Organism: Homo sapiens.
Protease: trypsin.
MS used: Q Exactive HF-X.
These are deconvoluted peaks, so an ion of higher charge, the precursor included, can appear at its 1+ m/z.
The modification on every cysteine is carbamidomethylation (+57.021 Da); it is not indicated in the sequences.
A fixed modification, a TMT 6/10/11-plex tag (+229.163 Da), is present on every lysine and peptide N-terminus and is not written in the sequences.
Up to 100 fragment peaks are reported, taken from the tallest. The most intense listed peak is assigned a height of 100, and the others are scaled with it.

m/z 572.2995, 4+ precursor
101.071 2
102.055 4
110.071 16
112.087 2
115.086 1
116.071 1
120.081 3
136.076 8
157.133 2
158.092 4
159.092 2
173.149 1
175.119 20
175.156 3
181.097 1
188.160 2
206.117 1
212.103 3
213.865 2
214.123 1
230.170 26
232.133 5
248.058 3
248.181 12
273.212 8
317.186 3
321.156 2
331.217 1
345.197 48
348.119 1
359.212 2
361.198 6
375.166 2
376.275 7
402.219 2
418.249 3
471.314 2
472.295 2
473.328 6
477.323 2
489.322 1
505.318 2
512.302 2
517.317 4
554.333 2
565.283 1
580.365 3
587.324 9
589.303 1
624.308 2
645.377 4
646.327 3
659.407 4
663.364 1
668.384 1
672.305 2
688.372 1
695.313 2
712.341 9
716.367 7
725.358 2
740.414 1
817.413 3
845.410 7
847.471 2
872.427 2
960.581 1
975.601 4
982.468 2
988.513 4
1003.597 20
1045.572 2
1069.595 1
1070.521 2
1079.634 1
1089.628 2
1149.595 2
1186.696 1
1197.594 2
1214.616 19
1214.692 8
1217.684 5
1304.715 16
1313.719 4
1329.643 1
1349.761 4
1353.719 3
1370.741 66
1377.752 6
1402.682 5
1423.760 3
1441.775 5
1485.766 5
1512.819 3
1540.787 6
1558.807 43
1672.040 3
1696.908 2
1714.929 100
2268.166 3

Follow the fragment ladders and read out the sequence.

The 4+ precursor ion, m/z 572.2995, has neutral mass 2285.169 Da.

y ladder from the C-terminus, baseline water + proton = 19.018:
y1 175.119: +156.101 = R
y2 361.198: +186.079 = W
y(n) 960.581: +599.383 = a gap that this step does not resolve
y(n) 1089.628: +129.047 = E
y(n) 1217.684: +128.056 = Q
y(n) 1304.715: +87.031 = S
y(n) 1441.775: +137.060 = H
Delta (MH+ - last y): 844.40 = a gap that this step does not resolve

Reading the b ions from the N-terminus, with a proton (1.007) as the start:
b1 359.212: +358.205 = E with the terminal +229.16
b2 472.295: +113.083 = L/I
b3 587.324: +115.029 = D
b4 716.367: +129.043 = E
b5 845.410: +129.043 = E
b6 982.468: +137.058 = H

Reading, N- to C-terminus: ELDEEHSQE[599.383]WR (unresolved stretches are given as masses). Each L may be isoleucine.

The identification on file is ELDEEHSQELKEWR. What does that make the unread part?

599.383 Da is LK[TMT6plex]E, whose residues add up to 599.385.
Its calculated mass is 2285.169 Da, and the precursor gives 2285.169.

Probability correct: 99%
Ion assignments: 175.119 [y1]; 361.198 [y2]; 960.581 [y5]; 1089.628 [y6]; 1217.684 [y7]; 1304.715 [y8]; 1441.775 [y9]; 359.212 [b1]; 472.295 [b2]; 587.324 [b3]; 716.367 [b4]; 845.410 [b5]; 982.468 [b6]; 158.092 [y1-NH3]; 1423.760 [y9-H2O]; 331.217 [a1]; 688.372 [a4]; 817.413 [a5]; 101.071 [immonium Q]; 102.055 [immonium E]; 110.071 [immonium H]; 112.087 [immonium R-NH3]; 159.092 [immonium W]; 230.170 [whole tag]